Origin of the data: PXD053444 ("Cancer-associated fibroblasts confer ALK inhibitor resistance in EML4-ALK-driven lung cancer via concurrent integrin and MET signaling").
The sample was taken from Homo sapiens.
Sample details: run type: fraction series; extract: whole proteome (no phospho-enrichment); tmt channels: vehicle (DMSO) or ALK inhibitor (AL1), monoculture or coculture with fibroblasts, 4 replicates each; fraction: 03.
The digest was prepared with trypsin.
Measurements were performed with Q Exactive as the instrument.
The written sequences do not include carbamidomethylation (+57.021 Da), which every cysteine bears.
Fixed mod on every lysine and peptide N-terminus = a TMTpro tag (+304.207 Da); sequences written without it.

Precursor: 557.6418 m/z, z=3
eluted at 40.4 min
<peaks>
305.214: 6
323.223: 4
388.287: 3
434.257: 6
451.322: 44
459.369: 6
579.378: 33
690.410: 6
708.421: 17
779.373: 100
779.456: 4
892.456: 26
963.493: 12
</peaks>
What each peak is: {"intact tag": 305.214, "b1": 434.257, "y1": 451.322, "y2": 579.378, "y3-H2O": 690.410, "y3": 708.421, "b4": 779.373, "y4": 779.456, "b5": 892.456, "b6": 963.493}
Assignment: EETDIAEQK
P(correct): 99%
Not ruled out: none found
Chemical formula: C59[13C]14H121N13[15N]4O26
Calculated monoisotopic mass: 1669.9020 Da
Mass error: +1.0 ppm
Share of listed intensity explained: 95%
Cleavages seen: 6 of 8
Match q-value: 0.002
Protein: CREB-binding protein (CREBBP, Q92793)
Protein positions: 1034-1042
Observed mass: 1669.904 Da
Order taken from the database: E2-D4